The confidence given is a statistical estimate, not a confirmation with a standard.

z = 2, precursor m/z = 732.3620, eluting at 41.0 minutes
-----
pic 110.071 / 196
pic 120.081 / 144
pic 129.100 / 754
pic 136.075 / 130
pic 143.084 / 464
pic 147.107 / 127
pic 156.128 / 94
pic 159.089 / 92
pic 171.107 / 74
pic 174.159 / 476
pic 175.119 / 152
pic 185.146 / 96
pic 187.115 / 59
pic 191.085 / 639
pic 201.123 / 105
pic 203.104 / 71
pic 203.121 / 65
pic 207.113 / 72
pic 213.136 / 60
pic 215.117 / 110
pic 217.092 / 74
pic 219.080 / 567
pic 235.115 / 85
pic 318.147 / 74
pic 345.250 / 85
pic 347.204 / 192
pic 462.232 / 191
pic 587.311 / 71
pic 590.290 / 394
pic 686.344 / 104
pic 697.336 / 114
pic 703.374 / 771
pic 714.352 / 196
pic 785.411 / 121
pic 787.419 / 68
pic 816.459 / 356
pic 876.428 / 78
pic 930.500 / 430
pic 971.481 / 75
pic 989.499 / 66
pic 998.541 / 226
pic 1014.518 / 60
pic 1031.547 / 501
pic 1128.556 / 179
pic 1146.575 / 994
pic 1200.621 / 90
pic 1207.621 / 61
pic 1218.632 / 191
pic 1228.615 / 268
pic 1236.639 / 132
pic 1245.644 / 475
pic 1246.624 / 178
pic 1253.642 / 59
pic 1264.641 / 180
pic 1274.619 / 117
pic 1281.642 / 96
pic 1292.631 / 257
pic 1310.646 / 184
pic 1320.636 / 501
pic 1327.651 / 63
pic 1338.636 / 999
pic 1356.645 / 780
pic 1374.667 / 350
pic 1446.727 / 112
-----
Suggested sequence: SMVDTNLLQDATR, 99%
Modifications: none
Calculated monoisotopic mass: 1462.7086 Da
Explained intensity: 42%
Backbone bonds with an ion: 10 of 12
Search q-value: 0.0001
Residues the ladder does not order: S1-M2, A11-T12
Fragment matches: {"y_1": 175.119, "a_2": 191.085, "b_2": 219.080, "b_3": 318.147, "y_3": 347.204, "y_4": 462.232, "y_5": 590.290, "y_6-NH3": 686.344, "y_6": 703.374, "y_7": 816.459, "y_8": 930.500, "y_9-NH3": 1014.518, "y_9": 1031.547, "y_10-H2O": 1128.556, "y_10": 1146.575, "y_11-NH3": 1228.615, "y_11": 1245.644}

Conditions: enzyme=trypsin.